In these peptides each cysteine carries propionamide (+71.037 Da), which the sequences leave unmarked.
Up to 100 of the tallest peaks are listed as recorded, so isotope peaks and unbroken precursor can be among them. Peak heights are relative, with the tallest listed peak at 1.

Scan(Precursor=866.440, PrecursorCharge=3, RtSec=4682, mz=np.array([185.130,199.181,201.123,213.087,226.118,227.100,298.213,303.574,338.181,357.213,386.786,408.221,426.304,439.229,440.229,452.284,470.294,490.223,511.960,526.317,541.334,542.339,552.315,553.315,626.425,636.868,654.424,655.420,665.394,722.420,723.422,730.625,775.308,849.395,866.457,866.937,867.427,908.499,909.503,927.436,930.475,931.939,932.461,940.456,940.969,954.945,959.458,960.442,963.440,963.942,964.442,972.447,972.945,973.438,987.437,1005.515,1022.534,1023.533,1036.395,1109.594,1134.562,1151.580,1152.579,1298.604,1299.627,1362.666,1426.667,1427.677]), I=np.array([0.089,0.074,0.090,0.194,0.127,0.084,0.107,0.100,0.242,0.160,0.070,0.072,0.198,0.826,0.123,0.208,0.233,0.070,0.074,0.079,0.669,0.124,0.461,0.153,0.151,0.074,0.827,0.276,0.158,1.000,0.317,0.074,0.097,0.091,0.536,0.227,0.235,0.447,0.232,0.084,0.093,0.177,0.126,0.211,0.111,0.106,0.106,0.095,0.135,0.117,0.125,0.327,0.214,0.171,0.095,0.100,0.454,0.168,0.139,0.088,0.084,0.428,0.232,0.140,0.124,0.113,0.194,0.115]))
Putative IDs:
1. LDKIAIPDFGTGAM[Oxidation]ENWGLITYR | 99%
PTMs: oxidation on M14
Chemical formula: C118H181N29O35S
Backbone bonds with an ion: 14 of 22
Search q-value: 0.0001
Source protein: Glutamyl aminopeptidase (ENPEP, Q32LQ0)
Location: 348-370
Measured neutral mass: 2596.298 Da
Residues the ladder does not order: L1-K3, P7-T11, G12-A13, Y22-R23
Matched peaks:
722.42  y6
654.42  b6
439.23  y3
541.33  b5
552.32  y4
1022.53  y8
908.50  y7
1151.58  y9
972.45  y17^2
723.42  y6 M+1
338.18  y2
470.29  b4
1152.58  y9 M+1
909.50  y7 M+1
972.95  y17^2 M+1
452.28  b4-H2O
426.30  KIAI internal
1426.67  y12
213.09  PD internal
973.44  y17^2 M+2
1023.53  y8 M+1
357.21  b3
665.39  y5
553.32  y4 M+1
626.43  a6
1298.60  y10
963.44  y17-H2O^2
964.44  y17-H2O^2 M+2
542.34  b5 M+1
440.23  y3 M+1
963.94  y17-H2O^2 M+1
1427.68  y12 M+1
1362.67  y12-CH4SO
298.21  IAI internal
1005.52  y8-NH3
201.12  a2
185.13  IA internal
1134.56  y9-NH3

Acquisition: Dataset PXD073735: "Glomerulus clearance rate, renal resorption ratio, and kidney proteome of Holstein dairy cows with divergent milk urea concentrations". The sample material stems from Bos taurus. The sample: strain: German Holstein; material: kidney cortex and medulla; medium: total mixed ration, 15% crude protein. The protease used was trypsin. Tandem mass spectra were obtained on Q Exactive HF.